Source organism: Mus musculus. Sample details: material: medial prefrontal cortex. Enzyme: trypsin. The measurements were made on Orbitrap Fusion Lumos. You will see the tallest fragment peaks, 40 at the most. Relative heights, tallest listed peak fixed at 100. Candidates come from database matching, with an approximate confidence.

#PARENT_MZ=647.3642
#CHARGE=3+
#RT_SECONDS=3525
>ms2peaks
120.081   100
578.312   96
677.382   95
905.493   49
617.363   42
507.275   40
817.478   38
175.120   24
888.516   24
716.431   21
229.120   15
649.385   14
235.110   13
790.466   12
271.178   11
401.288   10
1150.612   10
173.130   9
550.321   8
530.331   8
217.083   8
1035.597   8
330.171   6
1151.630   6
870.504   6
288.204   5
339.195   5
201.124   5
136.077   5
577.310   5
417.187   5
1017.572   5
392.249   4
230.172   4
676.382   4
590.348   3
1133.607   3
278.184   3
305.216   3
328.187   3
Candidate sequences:
1. [+304.2071]-SDAVLDFATVSEILR | very high, 99%
Modified residues: a TMTpro tag on the N-terminus | Error: +6.2 ppm | Intensity explained: 90% | Cleavages seen: 14 of 14 | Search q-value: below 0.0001 | Protein: Metal transporter CNNM1 (Cnnm1, Q0GA42) | Observed mass: 1939.071 Da
Annotated peaks:
120.081 immonium F
578.312 b3
677.382 b4
905.493 b6
617.363 y5
507.275 b2
817.478 y7
175.120 y1
888.516 y8
716.431 y6
229.120 internal-LD
649.385 a4
790.466 b5
271.178 y2-NH3
401.288 y3
1150.612 y10
173.130 internal-TV-CO
550.321 a3
530.331 y4
217.083 internal-SE
870.504 y8-H2O
288.204 y2
201.124 internal-TV
1017.572 y9-H2O
392.249 b1
305.216 intact tag
328.187 internal-VLD